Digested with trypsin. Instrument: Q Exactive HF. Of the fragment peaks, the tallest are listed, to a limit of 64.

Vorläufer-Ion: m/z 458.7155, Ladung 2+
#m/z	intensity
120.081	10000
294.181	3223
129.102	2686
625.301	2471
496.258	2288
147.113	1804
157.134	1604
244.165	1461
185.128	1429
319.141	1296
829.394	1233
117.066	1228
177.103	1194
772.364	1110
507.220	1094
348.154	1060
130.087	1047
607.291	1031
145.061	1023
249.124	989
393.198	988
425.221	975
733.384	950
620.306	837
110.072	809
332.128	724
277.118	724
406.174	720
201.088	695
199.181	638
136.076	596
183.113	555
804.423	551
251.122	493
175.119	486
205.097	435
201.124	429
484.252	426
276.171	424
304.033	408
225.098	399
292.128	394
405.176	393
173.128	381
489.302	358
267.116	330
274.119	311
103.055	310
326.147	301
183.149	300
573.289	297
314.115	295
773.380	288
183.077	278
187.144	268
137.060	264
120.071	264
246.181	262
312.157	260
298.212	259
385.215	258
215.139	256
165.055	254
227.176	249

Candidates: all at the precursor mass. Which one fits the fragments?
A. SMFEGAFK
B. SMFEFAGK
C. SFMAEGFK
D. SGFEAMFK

It's D: SGFEAMFK. Series b and y, matched ions: 3 for A, 2 for B, 3 for C and 9 for D.

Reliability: 0.99
Peaks accounted for: 117.066 a2, 120.081 imm(F), 129.102 y1-H2O, 130.087 y1-NH3, 145.061 b2, 147.113 y1, 177.103 int(GF-CO), 183.077 int(EA-H2O), 201.088 int(EA), 205.097 int(GF), 249.124 int(FE-CO), 274.119 b3-H2O, 276.171 y2-H2O, 277.118 int(FE), 292.128 b3, 294.181 y2, 314.115 int(EAM-H2O), 332.128 int(EAM), 348.154 int(FEA), 405.176 int(GFEA), 425.221 y3, 496.258 y4, 607.291 y5-H2O, 625.301 y5, 772.364 y6, 829.394 y7